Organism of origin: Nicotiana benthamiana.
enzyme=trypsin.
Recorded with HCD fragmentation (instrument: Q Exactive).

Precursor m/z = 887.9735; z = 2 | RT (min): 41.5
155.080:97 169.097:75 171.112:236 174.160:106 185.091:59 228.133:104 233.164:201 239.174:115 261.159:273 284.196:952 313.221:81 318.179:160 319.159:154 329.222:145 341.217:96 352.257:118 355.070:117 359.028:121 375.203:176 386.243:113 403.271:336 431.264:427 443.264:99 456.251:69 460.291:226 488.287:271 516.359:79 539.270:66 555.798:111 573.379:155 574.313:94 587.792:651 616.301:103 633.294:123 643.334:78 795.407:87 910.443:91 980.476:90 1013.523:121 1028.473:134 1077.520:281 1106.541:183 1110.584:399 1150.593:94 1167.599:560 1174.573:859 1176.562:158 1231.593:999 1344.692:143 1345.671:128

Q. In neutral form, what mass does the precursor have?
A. 1773.932 Da, from (m/z − 1.00728) × 2.

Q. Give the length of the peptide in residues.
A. A total of 18 residues.

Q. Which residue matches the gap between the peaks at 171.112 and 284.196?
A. With a residue mass of 113.084, leucine or isoleucine (L/I) matches the gap of 113.084.

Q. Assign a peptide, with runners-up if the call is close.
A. GIIFLGPPATSM(ox)AALGDK, 99%

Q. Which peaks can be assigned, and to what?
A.
- int(GP), 155.080
- int(PA), 169.097
- b2, 171.112
- int(IF-28), 233.164
- int(IF), 261.159
- b3, 284.196
- int(FLG), 318.179
- y3, 319.159
- a4, 403.271
- b4, 431.264
- y11(2+), 539.270
- y6, 574.313
- y12(2+), 587.792
- y13(2+), 616.301
- y10, 980.476
- y11-64, 1013.523
- y11, 1077.520
- y13-64, 1167.599
- y12, 1174.573
- y13, 1231.593
- y14, 1344.692

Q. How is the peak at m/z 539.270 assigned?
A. mz=539.270; ion=y11(2+); description=the last 11 residues (PATSMAALGDK), charge 2+

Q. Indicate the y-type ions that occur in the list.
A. y3, y6, y10, y11, y12, y13 and y14.